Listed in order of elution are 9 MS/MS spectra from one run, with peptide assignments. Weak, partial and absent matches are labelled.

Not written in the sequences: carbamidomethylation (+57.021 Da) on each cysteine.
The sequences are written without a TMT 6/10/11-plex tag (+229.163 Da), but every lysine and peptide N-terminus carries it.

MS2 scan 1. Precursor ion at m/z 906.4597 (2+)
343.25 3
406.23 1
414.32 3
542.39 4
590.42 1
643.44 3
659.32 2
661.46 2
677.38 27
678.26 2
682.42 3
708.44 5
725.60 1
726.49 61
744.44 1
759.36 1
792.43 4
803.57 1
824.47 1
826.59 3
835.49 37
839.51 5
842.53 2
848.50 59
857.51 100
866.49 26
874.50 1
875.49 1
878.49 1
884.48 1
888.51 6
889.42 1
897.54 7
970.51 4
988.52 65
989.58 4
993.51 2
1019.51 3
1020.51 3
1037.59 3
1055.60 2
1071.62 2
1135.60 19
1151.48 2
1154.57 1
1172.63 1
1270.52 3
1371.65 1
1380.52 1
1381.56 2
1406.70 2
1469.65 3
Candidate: LAQTT(+79.97)PVDSALGSSR
Confidence: 0.99
Formula: C70[13C]4H128N20[15N]O29P
Precursor mass error: +1.1 ppm
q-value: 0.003
Measured neutral mass: 1810.905 Da
Peak labels:
ion	m/z
b1	343.25
y4	406.23
b2	414.32
b3	542.39
b4	643.44
y7-H2O	659.32
y7	677.38
y7 M+1	678.26
b5-H3PO4	726.49
y8	792.43
b5	824.47
parent-H3PO4^2+	857.51
parent-H2O^2+	897.54
y10-H2O	970.51
y10	988.52
y10 M+1	989.58
b7	1020.51
b8-H3PO4	1037.59
y11-H3PO4	1071.62
b8	1135.60
y11-H2O	1151.48
y12-H3PO4	1172.63
y12	1270.52
y14-H3PO4	1371.65
b11	1406.70
y14	1469.65

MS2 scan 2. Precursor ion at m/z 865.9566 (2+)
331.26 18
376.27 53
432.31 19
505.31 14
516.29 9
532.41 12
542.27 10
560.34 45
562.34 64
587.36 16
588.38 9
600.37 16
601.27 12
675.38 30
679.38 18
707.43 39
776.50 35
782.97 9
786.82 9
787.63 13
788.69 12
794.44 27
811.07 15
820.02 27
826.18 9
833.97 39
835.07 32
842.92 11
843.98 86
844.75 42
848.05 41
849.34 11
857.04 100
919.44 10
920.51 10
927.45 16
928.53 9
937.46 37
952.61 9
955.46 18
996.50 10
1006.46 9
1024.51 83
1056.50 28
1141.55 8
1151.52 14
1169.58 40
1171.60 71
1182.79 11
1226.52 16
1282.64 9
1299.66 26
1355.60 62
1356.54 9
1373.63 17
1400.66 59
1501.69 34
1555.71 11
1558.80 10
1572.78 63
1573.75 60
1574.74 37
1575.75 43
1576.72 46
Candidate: unknown
Measured neutral mass: 1729.899 Da

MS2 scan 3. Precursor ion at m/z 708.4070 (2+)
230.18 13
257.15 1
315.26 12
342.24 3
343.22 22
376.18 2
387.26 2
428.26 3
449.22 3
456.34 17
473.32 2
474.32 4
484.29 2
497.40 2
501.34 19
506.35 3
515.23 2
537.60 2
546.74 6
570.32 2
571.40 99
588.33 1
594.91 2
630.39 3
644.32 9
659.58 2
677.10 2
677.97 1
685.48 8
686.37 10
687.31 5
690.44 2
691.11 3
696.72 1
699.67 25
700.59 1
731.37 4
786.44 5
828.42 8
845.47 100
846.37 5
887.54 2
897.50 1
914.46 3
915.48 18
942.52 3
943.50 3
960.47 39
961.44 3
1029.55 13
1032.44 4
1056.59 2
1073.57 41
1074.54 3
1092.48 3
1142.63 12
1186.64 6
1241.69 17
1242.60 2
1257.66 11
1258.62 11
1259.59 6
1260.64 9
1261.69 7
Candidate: IIN(+0.98)NTENLVR
Confidence: 0.90
Competing matches: IINN(+0.98)TENLVR [0.05]
Too few site-determining ions to place the modification firmly.
Formula: C58[13C]4H107N16[15N]O20
Precursor mass error: +0.8 ppm
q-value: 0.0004
Measured neutral mass: 1414.799 Da
Peak labels under the best match:
ion	m/z
a1	315.26
b1	343.22
y3	387.26
a2	428.26
b2	456.34
y4-NH3	484.29
y4	501.34
b3	571.40
y5	630.39
b4	685.48
parent-H2O^2+	699.67
y6	731.37
b5	786.44
y7-NH3	828.42
y7	845.47
y7 M+1	846.37
b6-H2O	897.50
b6	915.48
y8-H2O	942.52
y8	960.47
y8 M+1	961.44
b7	1029.55
y9	1073.57
y9 M+1	1074.54
b8	1142.63
b9	1241.69
b9 M+1	1242.60

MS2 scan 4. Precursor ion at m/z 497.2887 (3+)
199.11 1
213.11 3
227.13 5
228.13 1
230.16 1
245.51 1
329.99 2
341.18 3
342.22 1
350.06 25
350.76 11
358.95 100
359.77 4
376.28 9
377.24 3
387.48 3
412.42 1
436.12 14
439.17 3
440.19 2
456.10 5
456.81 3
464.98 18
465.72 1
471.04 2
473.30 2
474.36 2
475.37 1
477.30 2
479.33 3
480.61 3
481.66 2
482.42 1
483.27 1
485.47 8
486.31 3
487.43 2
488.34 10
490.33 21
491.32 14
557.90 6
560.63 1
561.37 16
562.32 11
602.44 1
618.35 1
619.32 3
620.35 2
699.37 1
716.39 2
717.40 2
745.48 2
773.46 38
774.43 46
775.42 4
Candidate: LFAPDPENK with an M+1 precursor
Confidence: 0.98
Formula: C63[13C]8H111N13[15N]2O19
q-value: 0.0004
Measured neutral mass: 1488.844 Da (M+1 peak)
Peak labels:
ion	m/z
y4-H2O^2+ or y4-NH3^2+	350.06
y4^2+	358.95
y1	376.28
y1 M+1	377.24
b6^2+	436.12
y6^2+	464.98
y2 or b2	490.33
b3	561.37
y3	619.32
y4	716.39
b5	773.46

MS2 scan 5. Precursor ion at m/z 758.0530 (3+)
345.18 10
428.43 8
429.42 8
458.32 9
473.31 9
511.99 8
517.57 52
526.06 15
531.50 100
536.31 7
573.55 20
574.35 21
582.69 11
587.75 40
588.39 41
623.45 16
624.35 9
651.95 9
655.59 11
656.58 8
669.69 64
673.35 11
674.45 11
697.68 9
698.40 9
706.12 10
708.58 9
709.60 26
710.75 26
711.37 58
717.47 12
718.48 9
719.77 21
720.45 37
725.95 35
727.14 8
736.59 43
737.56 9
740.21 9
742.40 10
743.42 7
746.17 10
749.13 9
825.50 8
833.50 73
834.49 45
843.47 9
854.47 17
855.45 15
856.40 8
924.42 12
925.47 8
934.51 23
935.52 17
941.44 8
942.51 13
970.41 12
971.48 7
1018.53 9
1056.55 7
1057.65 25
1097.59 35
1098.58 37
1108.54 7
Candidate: SLN(+0.98)YCGHIYTPISCK
Confidence: 0.90
Formula: C95[13C]8H160N22[15N]2O29S2
Precursor mass error: -2.7 ppm
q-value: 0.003
Measured neutral mass: 2271.137 Da
Peak labels:
ion	m/z
y2	536.31
b8^2+	588.39
y3	623.45
b9^2+	669.69
b10-H2O^2+	711.37
b10^2+	720.45
y4	736.59
y4 M+1	737.56
b12^2+	825.50
y5	833.50
y5 M+1	834.49
y6	934.51
y6 M+1	935.52
y7	1097.59

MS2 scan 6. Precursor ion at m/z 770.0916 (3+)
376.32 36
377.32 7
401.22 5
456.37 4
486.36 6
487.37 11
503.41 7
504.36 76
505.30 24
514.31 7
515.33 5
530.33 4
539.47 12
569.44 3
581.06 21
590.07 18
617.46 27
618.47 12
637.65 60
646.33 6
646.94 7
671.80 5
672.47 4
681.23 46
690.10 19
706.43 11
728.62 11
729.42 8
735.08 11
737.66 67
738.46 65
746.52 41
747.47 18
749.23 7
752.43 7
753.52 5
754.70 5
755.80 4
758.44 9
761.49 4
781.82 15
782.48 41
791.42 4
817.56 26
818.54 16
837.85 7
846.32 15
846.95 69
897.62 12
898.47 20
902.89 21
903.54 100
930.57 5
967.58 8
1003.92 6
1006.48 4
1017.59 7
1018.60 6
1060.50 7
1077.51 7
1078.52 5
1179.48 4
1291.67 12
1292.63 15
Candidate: TTACQSQATLSLAEIQK
Confidence: 0.99
Formula: C92[13C]8H172N24[15N]2O33S
Precursor mass error: +0.9 ppm
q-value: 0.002
Measured neutral mass: 2307.253 Da
Peak labels:
ion	m/z
y1	376.32
y1 M+1	377.32
y2-NH3	487.37
b3	503.41
y2	504.36
y2 M+1	505.30
b8-H2O^2+	530.33
b8^2+	539.47
b9-H2O^2+	581.06
b9^2+	590.07
y3	617.46
y3 M+1	618.47
b10-H2O^2+	637.65
b11-H2O^2+	681.23
b11^2+	690.10
b12-H2O^2+	737.66
y4	746.52
y4 M+1	747.47
b13^2+	781.82
b5	791.42
y5	817.56
y5 M+1	818.54
b14^2+	846.32
b15^2+	902.89
b7	1006.48
y7	1017.59
b8-NH3	1060.50
b8	1077.51
b8 M+1	1078.52
b10	1291.67

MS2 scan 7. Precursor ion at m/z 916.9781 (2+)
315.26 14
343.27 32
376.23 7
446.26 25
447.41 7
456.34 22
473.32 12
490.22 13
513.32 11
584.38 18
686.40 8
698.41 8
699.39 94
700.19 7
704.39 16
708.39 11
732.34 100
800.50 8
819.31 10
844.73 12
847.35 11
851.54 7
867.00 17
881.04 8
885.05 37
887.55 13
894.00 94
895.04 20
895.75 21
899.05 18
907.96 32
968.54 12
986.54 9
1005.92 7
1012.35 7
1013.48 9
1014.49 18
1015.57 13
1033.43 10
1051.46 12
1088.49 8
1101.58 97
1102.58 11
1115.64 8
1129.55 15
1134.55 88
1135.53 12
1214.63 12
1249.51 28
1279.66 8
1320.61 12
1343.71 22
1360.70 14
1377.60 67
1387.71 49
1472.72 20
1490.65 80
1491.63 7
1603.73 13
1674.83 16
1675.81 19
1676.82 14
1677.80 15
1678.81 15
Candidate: ILGADTSVDLEET(+27.99)GR
Confidence: 0.85
Competing matches: something unlisted [0.15]
Formula: C74[13C]4H130N19[15N]O30
Precursor mass error: +2.7 ppm
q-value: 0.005
Measured neutral mass: 1831.942 Da
Peak labels:
ion	m/z
a1	315.26
b1	343.27
b2	456.34
y4	490.22
b3	513.32
b4	584.38
b5	699.39
b5 M+1	700.19
y6	732.34
b6	800.50
y7	847.35
b7	887.55
parent-H2O^2+	907.96
b8-H2O	968.54
b8	986.54
y9	1033.43
b9	1101.58
b9 M+1	1102.58
y10	1134.55
y10 M+1	1135.53
b10	1214.63
y11	1249.51
y12	1320.61
b11	1343.71
y13	1377.60
b12	1472.72
y14	1490.65
y14 M+1	1491.63

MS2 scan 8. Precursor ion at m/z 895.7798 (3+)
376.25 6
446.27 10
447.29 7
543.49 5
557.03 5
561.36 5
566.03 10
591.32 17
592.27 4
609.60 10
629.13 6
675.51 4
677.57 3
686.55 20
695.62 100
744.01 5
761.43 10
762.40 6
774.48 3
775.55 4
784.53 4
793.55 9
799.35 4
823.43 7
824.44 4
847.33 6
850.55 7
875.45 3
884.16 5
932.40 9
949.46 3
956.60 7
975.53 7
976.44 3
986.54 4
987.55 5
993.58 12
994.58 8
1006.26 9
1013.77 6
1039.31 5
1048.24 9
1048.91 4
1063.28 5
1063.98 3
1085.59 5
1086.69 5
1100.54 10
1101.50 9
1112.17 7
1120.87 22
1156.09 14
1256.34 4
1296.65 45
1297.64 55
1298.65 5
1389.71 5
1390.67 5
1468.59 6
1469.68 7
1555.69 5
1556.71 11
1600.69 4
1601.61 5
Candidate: NM(+15.99)IENSMFEEEPDVVDLAK with an M+1 precursor
Confidence: 0.50
Competing matches: NMIENSM(+15.99)FEEEPDVVDLAK with an M+1 precursor [0.10]; something unlisted [0.40]
Too few site-determining ions to place the modification firmly.
Measured neutral mass: 2684.318 Da (M+1 peak)
Peak labels under the best match:
ion	m/z
y1	376.25
y4	675.51
y5	774.48
b5	847.33
y8	1085.59

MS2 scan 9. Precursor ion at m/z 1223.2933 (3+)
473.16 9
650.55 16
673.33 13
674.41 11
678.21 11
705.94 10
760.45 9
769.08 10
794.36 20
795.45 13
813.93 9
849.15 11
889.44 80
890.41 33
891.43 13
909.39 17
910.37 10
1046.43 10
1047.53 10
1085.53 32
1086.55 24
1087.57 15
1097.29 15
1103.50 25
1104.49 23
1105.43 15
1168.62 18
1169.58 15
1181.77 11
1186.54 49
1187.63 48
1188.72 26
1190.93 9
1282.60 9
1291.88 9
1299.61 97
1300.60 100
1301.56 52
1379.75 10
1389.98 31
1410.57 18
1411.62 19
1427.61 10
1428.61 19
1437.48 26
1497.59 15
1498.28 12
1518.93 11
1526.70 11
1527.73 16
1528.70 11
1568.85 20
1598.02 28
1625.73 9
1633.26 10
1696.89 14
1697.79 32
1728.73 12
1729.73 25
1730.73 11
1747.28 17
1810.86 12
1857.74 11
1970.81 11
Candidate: QDTVSEPVTPASLAALQSDVQ(+0.98)PVGHDYVEEVR with an M+1 precursor
Confidence: 0.60
Competing matches: QDTVSEPVTPASLAALQ(+0.98)SDVQPVGHDYVEEVR with an M+1 precursor [0.20]; QDTVSEPVTPASLAALQSDVQPVGHDYVEEVR with an M+2 precursor [0.05]
The 1 Da shift has two readings: isotope or deamidation.
Measured neutral mass: 3666.858 Da (M+1 peak)
Peak labels under the best match:
ion	m/z
b2	473.16
y11^2+	650.55
b4	673.33
b5	760.45
y6	794.36
b6	889.44
b6 M+1	890.41
y7	909.39
y7 M+1	910.37
y8	1046.43
b8	1085.53
b8 M+1	1086.55
y9	1103.50
b9-H2O	1168.62
b9	1186.54
y24^2+	1291.88
y11	1299.61
y11 M+1	1300.60
b25^2+	1379.75
y26^2+	1389.98
y12-H2O	1410.57
y12-NH3	1411.62
y12	1428.61
b26^2+	1437.48
y28^2+	1497.59
b27^2+	1518.93
y13	1527.73
y13 M+1	1528.70
y30^2+	1598.02
b14 or y14-NH3	1625.73
b29^2+	1633.26
b15	1696.89
b30^2+	1697.79
y15	1729.73
y15 M+1	1730.73
b31^2+	1747.28
y16	1857.74
y17	1970.81

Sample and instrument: The sample was sourced from Homo sapiens. Experimental condition: run type: fraction series; strain: Jurkat; material: cells; health: T-cell acute lymphoblastic leukemia cell line; time: 4 hours; tmt channels: vehicle (DMSO) x3, ALV1 1 µM, ALV2 1 µM; fraction: 3. enzyme=trypsin. The measurements used Orbitrap Fusion Lumos as the mass spectrometer and CID for fragmentation. Fragment masses are of low resolution, good to about 0.5 m/z.